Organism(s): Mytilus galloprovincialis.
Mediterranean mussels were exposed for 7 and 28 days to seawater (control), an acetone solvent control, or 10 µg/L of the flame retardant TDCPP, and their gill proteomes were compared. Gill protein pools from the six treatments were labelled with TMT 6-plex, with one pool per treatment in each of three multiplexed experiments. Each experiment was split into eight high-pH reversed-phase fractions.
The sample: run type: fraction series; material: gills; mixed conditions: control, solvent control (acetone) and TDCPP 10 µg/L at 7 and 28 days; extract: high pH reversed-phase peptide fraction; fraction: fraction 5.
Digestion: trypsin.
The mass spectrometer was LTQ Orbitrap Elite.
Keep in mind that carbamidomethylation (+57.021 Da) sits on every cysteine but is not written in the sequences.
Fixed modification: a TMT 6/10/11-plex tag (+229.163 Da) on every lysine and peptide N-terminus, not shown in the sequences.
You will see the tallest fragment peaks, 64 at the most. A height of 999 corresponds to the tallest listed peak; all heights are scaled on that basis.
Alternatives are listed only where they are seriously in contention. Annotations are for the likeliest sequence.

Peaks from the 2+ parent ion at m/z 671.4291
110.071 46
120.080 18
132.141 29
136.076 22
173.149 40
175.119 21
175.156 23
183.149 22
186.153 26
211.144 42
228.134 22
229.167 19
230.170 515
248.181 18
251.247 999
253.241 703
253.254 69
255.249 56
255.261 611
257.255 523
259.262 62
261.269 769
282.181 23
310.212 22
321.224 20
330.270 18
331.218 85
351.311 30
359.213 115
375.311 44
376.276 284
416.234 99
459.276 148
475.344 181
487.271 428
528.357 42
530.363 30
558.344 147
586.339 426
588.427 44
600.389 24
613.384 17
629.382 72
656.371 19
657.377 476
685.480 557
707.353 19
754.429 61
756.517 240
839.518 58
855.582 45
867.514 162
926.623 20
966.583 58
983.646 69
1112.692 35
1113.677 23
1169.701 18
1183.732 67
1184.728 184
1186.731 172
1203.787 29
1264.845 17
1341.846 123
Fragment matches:
y1 +K: 376.276
y2 +V: 475.344
y3 +L: 588.427
y4 +P: 685.480
y5 +A: 756.517
y6 +V: 855.582
y7 +A: 926.623
y8 +G: 983.646
b1 +E: 359.213
b2 +G: 416.234
b3 +A: 487.271
b4 +V: 586.339
b5 +A: 657.377
b6 +P: 754.429
b7 +L: 867.514
b8 +V: 966.583
a1: 331.218
a3: 459.276
a4: 558.344
a5: 629.382
a7: 839.518
p: 1341.846
int. GAV: 228.134
int. APL: 282.181
int. PLV: 310.212
cleaved tag: 230.170
Sequence: EGAVAPLVK
Probability: 99%
Formula: C56[13C]8H110N12[15N]2O16
Theoretical neutral mass: 1340.8433 Da
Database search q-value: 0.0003
Protein's organism: Mytilus galloprovincialis
Precursor neutral mass: 1340.844 Da